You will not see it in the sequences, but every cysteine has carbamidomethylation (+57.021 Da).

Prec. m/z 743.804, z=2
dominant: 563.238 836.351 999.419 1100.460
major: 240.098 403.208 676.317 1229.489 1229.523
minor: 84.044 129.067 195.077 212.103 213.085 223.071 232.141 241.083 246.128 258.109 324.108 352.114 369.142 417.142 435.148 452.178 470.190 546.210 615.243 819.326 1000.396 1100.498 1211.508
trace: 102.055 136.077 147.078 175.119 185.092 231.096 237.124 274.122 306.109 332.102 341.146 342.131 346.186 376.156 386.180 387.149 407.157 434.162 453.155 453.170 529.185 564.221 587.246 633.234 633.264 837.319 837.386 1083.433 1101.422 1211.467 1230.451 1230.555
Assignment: EQETYCICGNGR
Certainty: confident
Modifications: only the fixed ones
Elemental formula: C58H91N19O23S2
Calculated monoisotopic mass: 1485.5977 Da
Matched intensity: 72%
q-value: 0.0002
Protein: Alpha-2-macroglobulin (A2M, Q7SIH1)
Species: Bos taurus
Residues the ladder does not order: E1-Q2
Explained peaks: 84.044 E-H2O immonium, 102.055 a1, 136.077 Y immonium, 175.119 y1, 231.096 internal ET, 232.141 y2, 240.098 b2-H2O, 241.083 b2-NH3, 246.128 internal CI-CO, 258.109 b2, 274.122 internal CI, 332.102 internal CGN, 346.186 y3, 369.142 b3-H2O, 386.180 y4-NH3, 387.149 b3, 403.208 y4, 470.190 b4-H2O, 546.210 y5-NH3, 563.238 y5, 633.264 b5-H2O, 676.317 y6, 819.326 y7-NH3, 836.351 y7, 999.419 y8, 1083.433 y9-NH3, 1100.460 y9, 1211.508 y10-H2O, 1229.489 y10

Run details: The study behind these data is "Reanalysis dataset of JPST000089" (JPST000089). This one is from Homo sapiens. Peptides were identified with three search engines combined by a search-engine-independent score at 1% false discovery rate. Runs appear to be repeated analyses of one cell line without experimental groups. Fibroblast protein digest analysed without prefractionation on a 2 m monolithic silica C18 capillary column, TripleTOF 5600; searched with ProteinPilot, X!Tandem and Comet against UniProt/Swiss-Prot human, 1% FDR by target-decoy. Sample conditions: strain: TIG-120; material: dermal fibroblast cells. enzyme=trypsin. The peptides were measured on TripleTOF 5600.